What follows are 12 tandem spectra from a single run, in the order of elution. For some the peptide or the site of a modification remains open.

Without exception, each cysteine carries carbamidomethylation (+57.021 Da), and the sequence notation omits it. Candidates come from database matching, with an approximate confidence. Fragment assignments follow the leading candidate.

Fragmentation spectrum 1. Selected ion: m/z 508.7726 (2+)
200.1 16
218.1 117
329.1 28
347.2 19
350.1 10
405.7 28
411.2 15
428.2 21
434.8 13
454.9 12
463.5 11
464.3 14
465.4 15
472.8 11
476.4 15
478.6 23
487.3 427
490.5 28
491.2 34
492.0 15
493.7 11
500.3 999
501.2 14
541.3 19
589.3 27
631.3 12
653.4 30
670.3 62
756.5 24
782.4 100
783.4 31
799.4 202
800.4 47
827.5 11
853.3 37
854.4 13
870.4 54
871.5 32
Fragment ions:
y_2 +AK: 218.1
y_3 +E: 347.2
y_5 +IE: 589.3
b_3 +[Carbamyl]-RVE: 428.2
b_4 +I: 541.3
b_5 +E: 670.3
b_6 +E: 799.4
b_7 +A: 870.4
y_3-H2O: 329.1
b_5-NH3: 653.4
b_6-NH3: 782.4
b_7-NH3: 853.3
b_6-NH3 M+1: 783.4
b_7-NH3 M+1: 854.4
b_7 M+1: 871.5
Likeliest peptide: [Carbamyl]-RVEIEEAK
Estimated confidence: 0.85
Precursor mass error: +0.8 ppm; Matched intensity: 31%; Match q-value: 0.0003

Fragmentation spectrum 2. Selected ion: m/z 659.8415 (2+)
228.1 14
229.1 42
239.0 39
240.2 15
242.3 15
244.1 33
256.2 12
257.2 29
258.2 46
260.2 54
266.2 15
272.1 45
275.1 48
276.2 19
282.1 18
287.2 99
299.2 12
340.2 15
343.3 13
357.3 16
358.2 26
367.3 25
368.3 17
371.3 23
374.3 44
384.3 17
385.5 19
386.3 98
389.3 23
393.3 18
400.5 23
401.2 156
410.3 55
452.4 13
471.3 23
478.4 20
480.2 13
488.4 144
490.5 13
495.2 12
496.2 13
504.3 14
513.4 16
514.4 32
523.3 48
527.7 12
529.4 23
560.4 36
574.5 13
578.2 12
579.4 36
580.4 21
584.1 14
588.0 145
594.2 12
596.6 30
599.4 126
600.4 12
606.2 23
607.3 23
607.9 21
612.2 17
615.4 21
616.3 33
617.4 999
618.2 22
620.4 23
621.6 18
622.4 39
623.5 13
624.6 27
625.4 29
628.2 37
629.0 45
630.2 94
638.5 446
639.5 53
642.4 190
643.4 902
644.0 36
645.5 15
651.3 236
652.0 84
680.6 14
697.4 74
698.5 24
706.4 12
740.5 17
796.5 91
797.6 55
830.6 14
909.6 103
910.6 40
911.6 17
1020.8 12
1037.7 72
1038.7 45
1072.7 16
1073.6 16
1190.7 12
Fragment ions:
y_3 +YGK: 367.3
y_6 +TTQ: 697.4
y_7 +V: 796.5
y_8 +I: 909.6
y_9 +Q: 1037.7
y_10²⁺ +H: 588.0
b_3 +[Carbamyl]-THQ: 410.3
b_4 +I: 523.3
b_5 +V: 622.4
y_5-NH3: 579.4
b_5 M+1: 623.5
y_6 M+1: 698.5
y_7 M+1: 797.6
y_8 M+1: 910.6
y_9 M+1: 1038.7
Likeliest peptide: [Carbamyl]-THQIVTTQYGK
Estimated confidence: 0.40

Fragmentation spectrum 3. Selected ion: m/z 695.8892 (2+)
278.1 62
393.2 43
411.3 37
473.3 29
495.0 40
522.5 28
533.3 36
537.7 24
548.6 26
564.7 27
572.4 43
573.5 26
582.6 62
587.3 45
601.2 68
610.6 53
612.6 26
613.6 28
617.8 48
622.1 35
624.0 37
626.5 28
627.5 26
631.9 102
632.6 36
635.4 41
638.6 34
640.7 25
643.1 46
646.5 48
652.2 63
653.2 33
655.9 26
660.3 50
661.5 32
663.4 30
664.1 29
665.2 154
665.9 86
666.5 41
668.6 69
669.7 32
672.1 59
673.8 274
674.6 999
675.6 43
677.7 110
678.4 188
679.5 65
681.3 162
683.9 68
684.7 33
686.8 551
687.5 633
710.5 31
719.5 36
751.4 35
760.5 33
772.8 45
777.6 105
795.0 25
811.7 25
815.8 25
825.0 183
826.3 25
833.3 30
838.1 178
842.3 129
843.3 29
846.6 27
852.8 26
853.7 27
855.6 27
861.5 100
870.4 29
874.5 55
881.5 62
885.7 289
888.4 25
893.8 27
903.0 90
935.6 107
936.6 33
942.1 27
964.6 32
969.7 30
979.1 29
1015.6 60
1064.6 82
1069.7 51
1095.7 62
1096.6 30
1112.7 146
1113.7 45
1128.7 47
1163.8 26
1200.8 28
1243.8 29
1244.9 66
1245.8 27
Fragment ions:
y_4: 473.3
y_5 +V: 572.4
y_6 +F: 719.5
y_8 +SE: 935.6
y_9 +E: 1064.6
y_10 +V: 1163.8
b_11: 1244.9
precursor-H2O²⁺: 686.8
y_8 M+1: 936.6
b_11 M+1: 1245.8
Likeliest peptide: [Carbamyl]-IAVESEFVRAVK
Estimated confidence: 0.70

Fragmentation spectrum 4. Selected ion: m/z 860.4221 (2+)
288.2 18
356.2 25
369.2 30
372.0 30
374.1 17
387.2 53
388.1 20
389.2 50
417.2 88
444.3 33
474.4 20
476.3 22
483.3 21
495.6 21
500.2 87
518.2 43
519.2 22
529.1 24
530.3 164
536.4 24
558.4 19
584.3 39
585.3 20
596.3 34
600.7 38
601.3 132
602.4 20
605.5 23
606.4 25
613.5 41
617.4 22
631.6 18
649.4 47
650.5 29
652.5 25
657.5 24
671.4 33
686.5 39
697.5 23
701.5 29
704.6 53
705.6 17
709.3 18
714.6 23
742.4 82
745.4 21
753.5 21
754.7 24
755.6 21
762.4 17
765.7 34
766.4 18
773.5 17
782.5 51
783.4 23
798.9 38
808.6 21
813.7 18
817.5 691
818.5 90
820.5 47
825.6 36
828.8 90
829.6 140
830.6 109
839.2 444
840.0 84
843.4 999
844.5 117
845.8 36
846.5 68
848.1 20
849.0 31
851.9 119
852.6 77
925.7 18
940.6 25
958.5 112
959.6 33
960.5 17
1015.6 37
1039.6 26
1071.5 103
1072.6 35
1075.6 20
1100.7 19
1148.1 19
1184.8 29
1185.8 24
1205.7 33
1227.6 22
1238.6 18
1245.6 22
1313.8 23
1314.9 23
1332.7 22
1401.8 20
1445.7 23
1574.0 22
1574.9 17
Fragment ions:
y_4: 476.3
y_5 +E: 605.5
y_6 +H: 742.4
y_7 +S: 829.6
y_8 +E: 958.5
y_9 +I: 1071.5
y_10 +L: 1184.8
y_13²⁺ +YSE: 782.5
b_5: 649.4
b_6 +I: 762.4
b_4-H2O: 518.2
y_8 M+1: 959.6
y_9 M+1: 1072.6
y_10 M+1: 1185.8
Likeliest peptide: [Carbamyl]-LYSELIESHESLEK
Estimated confidence: 0.40

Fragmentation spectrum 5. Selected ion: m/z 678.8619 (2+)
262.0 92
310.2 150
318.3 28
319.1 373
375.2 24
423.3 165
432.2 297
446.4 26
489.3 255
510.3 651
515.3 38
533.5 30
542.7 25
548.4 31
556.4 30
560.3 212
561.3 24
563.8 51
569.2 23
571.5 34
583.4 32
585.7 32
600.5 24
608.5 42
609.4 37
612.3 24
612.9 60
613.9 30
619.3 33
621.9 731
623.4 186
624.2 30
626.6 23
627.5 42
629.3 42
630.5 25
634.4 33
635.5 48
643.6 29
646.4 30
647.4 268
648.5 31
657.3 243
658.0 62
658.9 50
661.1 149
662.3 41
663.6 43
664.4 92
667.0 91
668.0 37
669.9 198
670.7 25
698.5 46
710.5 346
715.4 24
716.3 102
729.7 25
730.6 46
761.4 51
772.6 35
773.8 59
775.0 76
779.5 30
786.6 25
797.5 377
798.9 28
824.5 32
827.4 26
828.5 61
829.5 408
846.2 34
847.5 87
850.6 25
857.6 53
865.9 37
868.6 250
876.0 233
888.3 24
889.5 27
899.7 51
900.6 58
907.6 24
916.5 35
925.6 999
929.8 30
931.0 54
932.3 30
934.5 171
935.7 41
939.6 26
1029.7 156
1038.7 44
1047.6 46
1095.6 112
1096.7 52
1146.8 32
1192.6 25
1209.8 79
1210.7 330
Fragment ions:
y_2 +YK: 310.2
y_3 +L: 423.3
y_4 +S: 510.3
y_5 +L: 623.4
y_6 +S: 710.5
y_7 +S: 797.5
y_8 +A: 868.6
y_9 +G: 925.6
y_10 +L: 1038.7
y_11 +G: 1095.6
y_12²⁺ +F: 621.9
b_2 +[Carbamyl]-AF: 262.0
b_3 +G: 319.1
b_4 +L: 432.2
b_5 +G: 489.3
b_6 +A: 560.3
b_7 +S: 647.4
b_9 +SL: 847.5
b_10 +S: 934.5
b_11 +L: 1047.6
b_12 +Y: 1210.7
y_7-H2O: 779.5
y_8-H2O: 850.6
b_7-H2O: 629.3
b_8-H2O: 716.3
b_9-H2O: 829.5
b_10-H2O: 916.5
b_11-H2O: 1029.7
b_12-H2O: 1192.6
precursor-H2O²⁺: 669.9
b_6 M+1: 561.3
y_5 M+1: 624.2
b_7 M+1: 648.5
b_10 M+1: 935.7
y_11 M+1: 1096.7
Likeliest peptide: [Carbamyl]-AFGLGASSLSLYK
Estimated confidence: 0.90
Precursor mass error: +0.5 ppm; Matched intensity: 71%; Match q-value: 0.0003

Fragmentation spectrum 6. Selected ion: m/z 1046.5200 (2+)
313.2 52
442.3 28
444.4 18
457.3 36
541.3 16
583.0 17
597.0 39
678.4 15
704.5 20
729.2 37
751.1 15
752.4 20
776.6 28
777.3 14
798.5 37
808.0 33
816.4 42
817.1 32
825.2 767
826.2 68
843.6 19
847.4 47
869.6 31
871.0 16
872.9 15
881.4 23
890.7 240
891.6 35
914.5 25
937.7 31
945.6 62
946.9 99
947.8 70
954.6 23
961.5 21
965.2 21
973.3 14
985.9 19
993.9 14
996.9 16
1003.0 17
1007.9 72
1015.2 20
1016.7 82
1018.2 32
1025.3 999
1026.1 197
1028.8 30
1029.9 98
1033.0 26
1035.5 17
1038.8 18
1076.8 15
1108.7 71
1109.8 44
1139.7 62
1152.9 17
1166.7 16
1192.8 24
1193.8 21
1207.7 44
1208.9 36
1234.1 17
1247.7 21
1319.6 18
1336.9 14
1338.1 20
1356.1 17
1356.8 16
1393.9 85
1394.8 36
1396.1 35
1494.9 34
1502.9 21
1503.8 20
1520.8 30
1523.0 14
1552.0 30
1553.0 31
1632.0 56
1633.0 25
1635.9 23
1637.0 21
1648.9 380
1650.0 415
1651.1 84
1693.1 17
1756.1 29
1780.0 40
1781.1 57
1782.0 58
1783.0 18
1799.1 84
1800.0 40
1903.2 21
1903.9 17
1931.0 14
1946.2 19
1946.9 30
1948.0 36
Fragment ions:
y_3 +YFK: 457.3
y_6 +RNA: 798.5
y_7 +F: 945.6
y_8 +Y: 1108.7
y_9 +V: 1207.7
y_11 +GE: 1393.9
y_12 +T: 1494.9
y_13²⁺ +G: 776.6
y_14 +P: 1648.9
y_14²⁺: 825.2
y_15 +M: 1780.0
y_15²⁺: 890.7
y_16²⁺ +I: 946.9
b_3 +[Carbamyl]-GVI: 313.2
b_4 +M: 444.4
b_15: 1635.9
b_16 +Y: 1799.1
y_14-NH3: 1632.0
b_16-H2O: 1781.1
y_8 M+1: 1109.8
y_9 M+1: 1208.9
y_11 M+1: 1394.8
y_14-NH3 M+1: 1633.0
b_15 M+1: 1637.0
y_14 M+1: 1650.0
b_16 M+1: 1800.0
Likeliest peptide: [Carbamyl]-GVIMPGTGEVYFRNAYFK
Estimated confidence: 0.85
Precursor mass error: +0.3 ppm; Matched intensity: 47%; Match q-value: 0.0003

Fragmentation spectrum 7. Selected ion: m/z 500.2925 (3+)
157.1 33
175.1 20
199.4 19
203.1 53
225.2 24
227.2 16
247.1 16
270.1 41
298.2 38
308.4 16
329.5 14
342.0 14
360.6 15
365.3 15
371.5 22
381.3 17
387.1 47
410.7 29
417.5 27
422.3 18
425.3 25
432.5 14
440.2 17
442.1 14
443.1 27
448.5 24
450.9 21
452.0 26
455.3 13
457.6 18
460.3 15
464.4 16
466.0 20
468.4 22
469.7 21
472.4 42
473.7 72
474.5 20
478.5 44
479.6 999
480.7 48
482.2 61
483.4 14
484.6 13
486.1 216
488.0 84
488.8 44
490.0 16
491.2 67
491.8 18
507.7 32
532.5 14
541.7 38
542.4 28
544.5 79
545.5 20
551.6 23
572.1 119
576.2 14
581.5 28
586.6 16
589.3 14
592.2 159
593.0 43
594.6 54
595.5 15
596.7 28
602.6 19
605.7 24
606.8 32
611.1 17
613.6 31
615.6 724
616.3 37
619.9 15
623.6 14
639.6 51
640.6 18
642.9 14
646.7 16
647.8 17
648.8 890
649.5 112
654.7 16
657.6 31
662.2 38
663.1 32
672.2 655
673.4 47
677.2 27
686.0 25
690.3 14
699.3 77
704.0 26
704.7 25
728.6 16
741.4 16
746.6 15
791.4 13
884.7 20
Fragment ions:
y_5: 544.5
y_8²⁺ +REA: 450.9
y_10²⁺ +EL: 572.1
y_12²⁺ +IS: 672.2
b_1 +[Carbamyl]-I: 157.1
b_2 +I: 270.1
b_4 +SE: 486.1
y_11²⁺ or y_6: 615.6
y_5 M+1: 545.5
Likeliest peptide: [Carbamyl]-IISELREAGARIK
Estimated confidence: 0.85
Precursor mass error: -4.7 ppm; Matched intensity: 30%; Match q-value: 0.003

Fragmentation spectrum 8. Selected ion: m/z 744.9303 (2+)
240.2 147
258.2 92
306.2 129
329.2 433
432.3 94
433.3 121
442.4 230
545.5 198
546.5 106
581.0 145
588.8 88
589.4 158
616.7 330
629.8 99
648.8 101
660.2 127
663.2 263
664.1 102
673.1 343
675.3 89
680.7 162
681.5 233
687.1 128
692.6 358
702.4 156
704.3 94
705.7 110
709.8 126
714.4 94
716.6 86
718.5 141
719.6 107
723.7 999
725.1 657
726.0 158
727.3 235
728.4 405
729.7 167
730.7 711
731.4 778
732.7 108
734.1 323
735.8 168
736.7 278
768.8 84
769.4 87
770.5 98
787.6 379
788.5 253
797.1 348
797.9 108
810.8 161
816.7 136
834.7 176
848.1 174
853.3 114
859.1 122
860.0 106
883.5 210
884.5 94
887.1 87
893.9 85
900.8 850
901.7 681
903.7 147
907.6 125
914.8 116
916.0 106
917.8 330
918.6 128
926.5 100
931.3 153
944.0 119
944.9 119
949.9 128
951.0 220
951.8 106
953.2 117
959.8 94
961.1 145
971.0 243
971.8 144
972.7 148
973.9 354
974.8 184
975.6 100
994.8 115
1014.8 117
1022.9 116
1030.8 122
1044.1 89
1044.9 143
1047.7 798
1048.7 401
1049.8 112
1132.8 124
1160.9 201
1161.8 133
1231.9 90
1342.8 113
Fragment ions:
y_3 +REK: 432.3
y_4 +I: 545.5
y_6 +NQ: 787.6
y_7 +I: 900.8
y_8 +F: 1047.7
y_9 +I: 1160.9
y_9²⁺: 581.0
y_10 +A: 1231.9
y_10²⁺: 616.7
y_11²⁺ +I: 673.1
b_2 +[Carbamyl]-TI: 258.2
b_3 +A: 329.2
b_4 +I: 442.4
b_5 +F: 589.4
b_7 +IN: 816.7
b_11: 1342.8
b_2-H2O: 240.2
y_8 M+1: 1048.7
y_9 M+1: 1161.8
Likeliest peptide: [Carbamyl]-TIAIFINQIREK
Estimated confidence: 0.85
Precursor mass error: +0.0 ppm; Matched intensity: 26%; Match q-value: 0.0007

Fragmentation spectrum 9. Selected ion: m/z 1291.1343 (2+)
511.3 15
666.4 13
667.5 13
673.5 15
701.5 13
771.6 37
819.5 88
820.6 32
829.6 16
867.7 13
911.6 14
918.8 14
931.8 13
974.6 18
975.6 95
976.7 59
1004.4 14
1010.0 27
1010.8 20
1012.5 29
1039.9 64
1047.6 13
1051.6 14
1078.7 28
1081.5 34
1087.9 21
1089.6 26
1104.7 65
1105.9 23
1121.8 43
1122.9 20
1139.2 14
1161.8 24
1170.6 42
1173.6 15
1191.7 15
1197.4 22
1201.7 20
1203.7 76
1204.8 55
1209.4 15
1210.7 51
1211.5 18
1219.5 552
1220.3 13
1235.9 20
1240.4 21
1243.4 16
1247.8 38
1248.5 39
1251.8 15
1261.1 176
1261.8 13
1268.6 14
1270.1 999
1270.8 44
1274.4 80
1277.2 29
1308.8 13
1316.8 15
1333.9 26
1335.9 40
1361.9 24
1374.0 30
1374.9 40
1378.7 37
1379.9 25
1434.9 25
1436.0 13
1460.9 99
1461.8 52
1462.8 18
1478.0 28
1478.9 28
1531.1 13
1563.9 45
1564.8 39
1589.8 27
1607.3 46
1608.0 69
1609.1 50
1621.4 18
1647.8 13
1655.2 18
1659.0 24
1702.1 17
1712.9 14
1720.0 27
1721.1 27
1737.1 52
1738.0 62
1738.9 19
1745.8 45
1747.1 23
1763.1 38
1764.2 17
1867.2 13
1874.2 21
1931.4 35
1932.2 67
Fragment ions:
y_8: 819.5
y_10 +GV: 975.6
y_11 +E: 1104.7
y_12 +V: 1203.7
y_14 +GI: 1374.0
y_15 +S: 1460.9
y_16 +F: 1608.0
y_17 +E: 1737.1
y_18 +H: 1874.2
y_23²⁺: 1219.5
b_12: 1378.7
b_16: 1763.1
y_17-NH3: 1720.0
y_8 M+1: 820.6
y_10 M+1: 976.7
y_11 M+1: 1105.9
y_12 M+1: 1204.8
b_12 M+1: 1379.9
y_15 M+1: 1461.8
y_16 M+1: 1609.1
y_17-NH3 M+1: 1721.1
y_17 M+1: 1738.0
b_16 M+1: 1764.2
Likeliest peptide: [Carbamyl]-TPYVFGHEFSGIVEGVGENVSSVK
Estimated confidence: 0.85
Precursor mass error: +1.7 ppm; Matched intensity: 35%; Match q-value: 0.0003

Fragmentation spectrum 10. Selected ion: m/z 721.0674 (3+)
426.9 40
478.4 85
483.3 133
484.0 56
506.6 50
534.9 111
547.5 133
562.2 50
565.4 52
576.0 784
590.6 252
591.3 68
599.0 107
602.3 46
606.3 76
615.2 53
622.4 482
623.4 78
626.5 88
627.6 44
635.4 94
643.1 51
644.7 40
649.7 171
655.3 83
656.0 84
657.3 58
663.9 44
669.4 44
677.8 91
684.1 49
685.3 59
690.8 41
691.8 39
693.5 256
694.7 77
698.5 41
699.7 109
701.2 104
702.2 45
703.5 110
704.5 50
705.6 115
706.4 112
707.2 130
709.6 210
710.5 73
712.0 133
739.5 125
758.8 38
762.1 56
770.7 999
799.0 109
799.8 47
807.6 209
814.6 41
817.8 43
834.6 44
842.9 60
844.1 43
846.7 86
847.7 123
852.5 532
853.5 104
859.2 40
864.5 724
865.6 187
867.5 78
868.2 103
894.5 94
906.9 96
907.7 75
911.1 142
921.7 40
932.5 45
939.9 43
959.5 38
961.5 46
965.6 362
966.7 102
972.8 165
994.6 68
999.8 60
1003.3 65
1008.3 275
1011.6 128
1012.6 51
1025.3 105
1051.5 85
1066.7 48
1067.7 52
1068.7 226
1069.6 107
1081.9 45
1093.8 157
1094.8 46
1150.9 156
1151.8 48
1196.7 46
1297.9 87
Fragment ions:
y_4: 478.4
y_5 +S: 565.4
y_6 +G: 622.4
y_7 +A: 693.5
y_8 +N: 807.6
y_9 +G: 864.5
y_10 +F: 1011.6
y_10²⁺: 506.6
y_11 +G: 1068.7
y_11²⁺: 534.9
y_12 +Q: 1196.7
y_12²⁺: 599.0
y_14²⁺ +II: 712.0
y_16²⁺ +RI: 846.7
y_19²⁺ +QNA: 1003.3
b_6: 739.5
b_7 +I: 852.5
b_8 +I: 965.6
b_9 +Q: 1093.8
b_10 +G: 1150.9
b_10²⁺: 576.0
b_11 +F: 1297.9
b_11²⁺: 649.7
b_14²⁺ +GNA: 770.7
b_15²⁺ +G: 799.0
b_18²⁺ +SFL: 972.8
b_19²⁺ +A: 1008.3
b_7-H2O: 834.6
b_9²⁺ or y_5-H2O: 547.5
b_5 or y_18³⁺: 626.5
y_6 M+1: 623.4
y_7 M+1: 694.7
b_7 M+1: 853.5
y_9 M+1: 865.6
b_8 M+1: 966.7
y_10 M+1: 1012.6
y_11 M+1: 1069.6
b_9 M+1: 1094.8
b_10 M+1: 1151.8
Likeliest peptide: [Carbamyl]-LQNARIIIQGFGNAGSFLAK
Estimated confidence: 0.80

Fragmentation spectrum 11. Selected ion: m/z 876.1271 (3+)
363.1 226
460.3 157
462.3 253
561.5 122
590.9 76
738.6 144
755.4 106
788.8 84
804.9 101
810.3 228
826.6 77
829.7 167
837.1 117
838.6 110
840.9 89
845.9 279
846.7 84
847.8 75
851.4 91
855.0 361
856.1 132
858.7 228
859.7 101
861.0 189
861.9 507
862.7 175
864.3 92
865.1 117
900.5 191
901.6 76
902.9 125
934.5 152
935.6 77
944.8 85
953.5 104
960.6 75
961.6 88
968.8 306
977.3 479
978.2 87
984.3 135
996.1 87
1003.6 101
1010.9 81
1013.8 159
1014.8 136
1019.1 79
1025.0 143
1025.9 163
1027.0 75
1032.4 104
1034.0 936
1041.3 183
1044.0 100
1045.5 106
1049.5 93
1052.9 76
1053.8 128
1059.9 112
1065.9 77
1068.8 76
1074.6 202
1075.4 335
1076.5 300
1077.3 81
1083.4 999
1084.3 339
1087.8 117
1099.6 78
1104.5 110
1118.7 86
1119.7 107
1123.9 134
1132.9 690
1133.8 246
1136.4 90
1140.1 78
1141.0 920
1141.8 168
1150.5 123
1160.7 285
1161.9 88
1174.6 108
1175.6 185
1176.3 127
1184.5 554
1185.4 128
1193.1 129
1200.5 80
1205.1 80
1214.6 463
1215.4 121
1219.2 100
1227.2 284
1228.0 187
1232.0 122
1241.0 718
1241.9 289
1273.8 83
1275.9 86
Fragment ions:
y_17²⁺: 977.3
y_19²⁺ +VI: 1083.4
y_20²⁺ +V: 1132.9
y_21²⁺ +Y: 1214.6
b_3 +[Carbamyl]-GVY: 363.1
b_4 +V: 462.3
b_10: 1075.4
b_20²⁺: 1141.0
b_21²⁺ +S: 1184.5
b_22²⁺ +L: 1241.0
Likeliest peptide: [Carbamyl]-GVYVVISTGRTLMTCRELAESLK
Estimated confidence: 0.85
Precursor mass error: -0.9 ppm; Matched intensity: 30%; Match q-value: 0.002

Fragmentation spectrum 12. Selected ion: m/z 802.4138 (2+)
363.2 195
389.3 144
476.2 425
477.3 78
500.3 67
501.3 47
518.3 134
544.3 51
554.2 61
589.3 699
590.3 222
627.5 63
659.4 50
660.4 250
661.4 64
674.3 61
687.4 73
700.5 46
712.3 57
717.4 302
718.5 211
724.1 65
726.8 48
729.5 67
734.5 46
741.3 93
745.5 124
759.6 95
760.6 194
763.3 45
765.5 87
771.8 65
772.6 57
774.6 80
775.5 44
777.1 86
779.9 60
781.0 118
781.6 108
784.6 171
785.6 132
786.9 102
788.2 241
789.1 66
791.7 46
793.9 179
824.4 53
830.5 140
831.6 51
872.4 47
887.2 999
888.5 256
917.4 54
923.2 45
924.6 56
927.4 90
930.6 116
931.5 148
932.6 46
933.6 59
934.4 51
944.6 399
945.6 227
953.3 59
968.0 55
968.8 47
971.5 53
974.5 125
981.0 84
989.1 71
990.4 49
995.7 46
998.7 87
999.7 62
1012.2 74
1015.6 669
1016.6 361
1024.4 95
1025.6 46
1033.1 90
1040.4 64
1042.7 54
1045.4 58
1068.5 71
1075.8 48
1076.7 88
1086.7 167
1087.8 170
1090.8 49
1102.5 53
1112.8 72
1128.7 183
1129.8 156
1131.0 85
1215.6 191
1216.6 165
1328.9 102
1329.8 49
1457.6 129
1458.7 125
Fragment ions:
y_3 +LEK: 389.3
y_4 +E: 518.3
y_6 +QA: 717.4
y_7 +I: 830.5
y_8 +N: 944.6
y_9 +A: 1015.6
y_10 +I: 1128.7
b_3 +[Carbamyl]-GMM: 363.2
b_4 +L: 476.2
b_6 +IA: 660.4
b_10: 1086.7
b_11 +E: 1215.6
b_13 +LE: 1457.6
y_4-H2O: 500.3
y_6-NH3: 700.5
b_10-H2O: 1068.5
y_5 or b_5: 589.3
b_4 M+1: 477.3
b_6 M+1: 661.4
y_7 M+1: 831.6
y_8 M+1: 945.6
y_9 M+1: 1016.6
y_10 M+1: 1129.8
b_11 M+1: 1216.6
b_13 M+1: 1458.7
Likeliest peptide: [Carbamyl]-GMMLIANIQAELEK
Estimated confidence: 0.90
Precursor mass error: +1.3 ppm; Matched intensity: 43%; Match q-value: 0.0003

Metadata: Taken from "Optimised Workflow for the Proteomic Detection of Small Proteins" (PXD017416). Biological source: Bacillus subtilis subsp. subtilis str. 168. Sample details: strain: 168 trp+; material: cells; extract: Lys-C digest; method: LTQ Orbitrap Elite, CID. Precursors were fragmented using CID. Low-resolution MS/MS; allow 0.5 m/z on fragment masses.